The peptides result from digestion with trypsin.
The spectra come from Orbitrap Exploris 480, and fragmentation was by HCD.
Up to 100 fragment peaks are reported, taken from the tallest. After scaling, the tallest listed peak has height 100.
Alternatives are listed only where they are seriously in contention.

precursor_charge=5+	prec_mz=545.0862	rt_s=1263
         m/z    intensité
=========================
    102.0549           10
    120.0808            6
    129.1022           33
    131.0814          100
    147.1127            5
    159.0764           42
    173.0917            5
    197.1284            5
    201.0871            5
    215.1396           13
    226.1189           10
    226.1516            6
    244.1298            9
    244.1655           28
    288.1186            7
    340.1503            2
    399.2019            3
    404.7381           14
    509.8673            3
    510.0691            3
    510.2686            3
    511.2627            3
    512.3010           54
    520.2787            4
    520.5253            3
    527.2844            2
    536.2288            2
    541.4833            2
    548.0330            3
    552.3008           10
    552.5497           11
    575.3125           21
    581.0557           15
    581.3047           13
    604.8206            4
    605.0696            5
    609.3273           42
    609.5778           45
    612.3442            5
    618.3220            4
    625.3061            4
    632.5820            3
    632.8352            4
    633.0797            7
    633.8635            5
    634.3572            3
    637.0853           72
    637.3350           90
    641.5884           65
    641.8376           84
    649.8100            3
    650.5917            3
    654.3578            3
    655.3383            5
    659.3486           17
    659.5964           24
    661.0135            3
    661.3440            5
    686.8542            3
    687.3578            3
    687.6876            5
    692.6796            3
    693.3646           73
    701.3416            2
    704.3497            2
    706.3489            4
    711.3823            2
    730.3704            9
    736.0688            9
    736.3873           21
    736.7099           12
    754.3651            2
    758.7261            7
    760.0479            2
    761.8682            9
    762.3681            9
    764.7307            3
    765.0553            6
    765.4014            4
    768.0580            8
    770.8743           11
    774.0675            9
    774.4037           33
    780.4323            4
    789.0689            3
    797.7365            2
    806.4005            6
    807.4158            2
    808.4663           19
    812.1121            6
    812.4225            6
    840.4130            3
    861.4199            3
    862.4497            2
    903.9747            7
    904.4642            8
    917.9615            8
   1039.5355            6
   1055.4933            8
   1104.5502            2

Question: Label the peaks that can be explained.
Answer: 102.0549 is immonium E; 129.1022 is y1-H2O; 131.0814 is a2; 147.1127 is y1; 159.0764 is b2; 244.1655 is y2; 288.1186 is b3; 512.3010 is y9++; 541.4833 is parent-H2O^5; 575.3125 is y14+++; 618.3220 is y15+++; 633.8635 is y11++; 661.0135 is y16+++; 661.3440 is y16+++ M+1; 693.3646 is y17+++; 736.0688 is y18+++; 774.4037 is y19+++; 1039.5355 is y17++

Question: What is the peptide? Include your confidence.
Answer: SAELDKPQEWRDKDGRLPENLPK
Est. probability: 0.99
Runners-up: nothing close
Another precursor seems to contribute: ERPGANENDEFIPVTAHGVK [z=4] - 511.2627 is b5; 612.3442 is y6; 625.3061 is b6; 808.4663 is y8